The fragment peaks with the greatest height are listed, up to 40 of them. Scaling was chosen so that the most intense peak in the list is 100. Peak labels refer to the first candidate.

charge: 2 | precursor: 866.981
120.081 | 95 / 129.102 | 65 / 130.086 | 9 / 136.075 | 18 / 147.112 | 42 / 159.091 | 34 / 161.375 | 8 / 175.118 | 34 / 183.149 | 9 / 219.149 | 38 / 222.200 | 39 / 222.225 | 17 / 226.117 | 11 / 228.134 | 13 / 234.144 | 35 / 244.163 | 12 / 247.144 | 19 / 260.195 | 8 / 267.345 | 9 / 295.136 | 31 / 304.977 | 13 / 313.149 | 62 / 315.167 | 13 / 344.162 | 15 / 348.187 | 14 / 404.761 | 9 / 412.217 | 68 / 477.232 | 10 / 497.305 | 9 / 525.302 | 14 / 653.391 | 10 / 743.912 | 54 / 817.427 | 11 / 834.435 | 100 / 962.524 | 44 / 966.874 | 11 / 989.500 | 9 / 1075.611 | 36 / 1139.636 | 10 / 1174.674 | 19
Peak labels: 147.112 y1, 234.144 y2, 348.187 y3, 477.232 y4, 834.435 y7, 962.524 y8, 1075.611 y9, 1174.674 y10, 743.912 y13(2+), 247.144 b2, 129.102 y1-H2O, 130.086 y1-NH3, 219.149 a2, 228.134 internal-QV, 313.149 internal-PSQ, 315.167 internal-SQV, 412.217 internal-PSQV, 525.302 internal-PSQVL, 653.391 internal-PSQVLK, 120.081 Imm-F
Best candidate: VFPSQVLKPFLENSK
Chance of being right: 99%
Modifications: none
Theoretical neutral mass: 1731.9560 Da
Share of listed intensity explained: 71%
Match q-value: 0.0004
Organism: Mus musculus

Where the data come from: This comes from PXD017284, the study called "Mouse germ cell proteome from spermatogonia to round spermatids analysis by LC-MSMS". The sample originates from Mus musculus. The sample: material: male germ cells; fraction: fraction 5. Enzyme: trypsin. Precursors were fragmented using HCD; instrument: Q Exactive HF.